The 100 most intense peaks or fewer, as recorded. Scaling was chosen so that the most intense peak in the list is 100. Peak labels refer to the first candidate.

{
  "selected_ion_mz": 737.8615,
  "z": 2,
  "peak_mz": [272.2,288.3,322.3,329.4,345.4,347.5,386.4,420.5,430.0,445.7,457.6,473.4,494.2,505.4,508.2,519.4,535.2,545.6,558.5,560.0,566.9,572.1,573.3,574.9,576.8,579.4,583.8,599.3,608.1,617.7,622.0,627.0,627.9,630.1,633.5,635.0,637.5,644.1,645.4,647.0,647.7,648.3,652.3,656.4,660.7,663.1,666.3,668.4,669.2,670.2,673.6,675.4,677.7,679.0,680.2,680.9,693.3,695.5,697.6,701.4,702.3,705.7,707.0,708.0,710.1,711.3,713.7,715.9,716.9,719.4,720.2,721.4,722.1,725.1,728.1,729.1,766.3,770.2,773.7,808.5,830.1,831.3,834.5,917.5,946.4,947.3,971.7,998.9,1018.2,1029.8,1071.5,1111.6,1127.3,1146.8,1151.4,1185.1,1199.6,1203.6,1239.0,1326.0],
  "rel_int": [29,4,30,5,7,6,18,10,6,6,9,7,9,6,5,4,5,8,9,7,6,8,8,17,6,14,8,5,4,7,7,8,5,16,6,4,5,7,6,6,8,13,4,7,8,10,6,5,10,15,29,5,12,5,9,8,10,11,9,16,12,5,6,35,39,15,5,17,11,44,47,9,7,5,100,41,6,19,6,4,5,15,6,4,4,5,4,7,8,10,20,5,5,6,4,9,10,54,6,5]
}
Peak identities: y2 +PR at 272.2, y3 +N at 386.4, y5 +TA at 558.5, y8 +GTD at 831.3, y9 +D at 946.4, b3 +(cam)-TVA at 329.4, b7 at 701.4, b9 +TD at 917.5, b12 +TAN at 1203.6, y6-17 at 656.4, y12-18 at 1199.6, b11-18 at 1071.5
Interpretation: (cam)-TVATVDGTDTANPR, moderate, 75%
Observed mass: 1473.708 Da

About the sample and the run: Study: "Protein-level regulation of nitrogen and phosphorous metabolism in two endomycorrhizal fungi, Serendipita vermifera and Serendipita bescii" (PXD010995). Species of origin: Serendipita vermifera MAFF 305830. Sample details: method: 2D LC-MS/MS, LTQ Orbitrap. The protease here was trypsin. Fragment tolerance: 0.5 m/z.